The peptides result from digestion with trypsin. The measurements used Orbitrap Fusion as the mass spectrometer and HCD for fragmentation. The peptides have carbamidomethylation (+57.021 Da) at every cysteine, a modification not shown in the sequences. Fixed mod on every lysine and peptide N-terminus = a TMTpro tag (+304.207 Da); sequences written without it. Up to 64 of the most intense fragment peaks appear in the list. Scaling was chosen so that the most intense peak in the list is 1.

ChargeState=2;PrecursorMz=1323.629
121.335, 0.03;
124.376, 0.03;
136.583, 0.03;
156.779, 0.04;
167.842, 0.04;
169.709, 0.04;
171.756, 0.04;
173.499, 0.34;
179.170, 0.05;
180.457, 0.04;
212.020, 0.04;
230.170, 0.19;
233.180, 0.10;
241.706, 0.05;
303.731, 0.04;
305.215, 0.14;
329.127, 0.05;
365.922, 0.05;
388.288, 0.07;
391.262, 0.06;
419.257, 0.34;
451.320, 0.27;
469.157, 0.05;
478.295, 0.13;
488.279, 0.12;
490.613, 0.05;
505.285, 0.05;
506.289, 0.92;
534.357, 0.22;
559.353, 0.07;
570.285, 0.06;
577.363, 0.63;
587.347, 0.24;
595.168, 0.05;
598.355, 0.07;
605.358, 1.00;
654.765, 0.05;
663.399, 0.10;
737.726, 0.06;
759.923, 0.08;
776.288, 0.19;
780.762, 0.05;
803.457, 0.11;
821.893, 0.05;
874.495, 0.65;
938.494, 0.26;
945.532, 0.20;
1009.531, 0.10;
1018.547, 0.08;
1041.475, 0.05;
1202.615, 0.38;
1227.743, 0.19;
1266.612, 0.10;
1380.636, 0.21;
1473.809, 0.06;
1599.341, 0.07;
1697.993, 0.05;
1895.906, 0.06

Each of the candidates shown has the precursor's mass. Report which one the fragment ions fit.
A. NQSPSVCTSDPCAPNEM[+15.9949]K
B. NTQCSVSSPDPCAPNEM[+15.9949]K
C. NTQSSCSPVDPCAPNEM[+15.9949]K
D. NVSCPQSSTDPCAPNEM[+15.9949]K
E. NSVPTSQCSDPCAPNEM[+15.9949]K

E: NSVPTSQCSDPCAPNEM[+15.9949]K.

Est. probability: 0.99
Matched peaks: 451.320 (y1+ +K), 598.355 (y2+ +M[+15.9949]), 938.494 (y5+ +PNE), 1009.531 (y6+ +A), 1266.612 (y8+ +PC), 419.257 (b1+ +N), 506.289 (b2+ +S), 605.358 (b3+ +V), 803.457 (b5+ +PT), 1018.547 (b7+ +SQ), 1380.636 (b10+ +CSD), 534.357 (y2-CH4SO+), 663.399 (y3-CH4SO+), 874.495 (y5-CH4SO+), 945.532 (y6-CH4SO+), 1202.615 (y8-CH4SO+), 488.279 (b2-H2O+), 587.347 (b3-H2O+), 391.262 (a1+), 478.295 (a2+), 577.363 (a3+), 329.127 (int PCA), 305.215 (cleaved tag)